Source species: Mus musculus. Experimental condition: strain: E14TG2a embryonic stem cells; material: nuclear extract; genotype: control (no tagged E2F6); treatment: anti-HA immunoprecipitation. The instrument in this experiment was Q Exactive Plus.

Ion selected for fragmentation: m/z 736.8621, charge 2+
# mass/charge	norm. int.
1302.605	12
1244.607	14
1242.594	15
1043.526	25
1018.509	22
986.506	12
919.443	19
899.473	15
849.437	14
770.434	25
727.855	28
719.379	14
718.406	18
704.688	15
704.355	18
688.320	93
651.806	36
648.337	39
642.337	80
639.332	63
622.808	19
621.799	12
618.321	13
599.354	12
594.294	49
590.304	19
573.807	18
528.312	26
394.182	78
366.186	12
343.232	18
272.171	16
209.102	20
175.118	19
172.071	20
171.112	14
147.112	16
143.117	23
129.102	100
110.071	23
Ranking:
#1 GLDGSGSEKPLC(+57.02)PR 99%
Modifications: carbamidomethylation on C12 | Backbone bonds with an ion: 9 of 13 | From protein: Chromatin remodeling regulator CECR2 (Cecr2, E9Q2Z1) | Protein positions: 1059-1072 | Observed mass: 1471.710 Da
Matched peaks: 175.118 y1 | 272.171 y2 | 642.337 y5 | 770.434 y6 | 899.473 y7 | 986.506 y8 | 1043.526 y9 | 594.294 y11++ | 1302.605 y12 | 651.806 y12++ | 171.112 b2 | 143.117 a2 | 727.855 parent-H2O++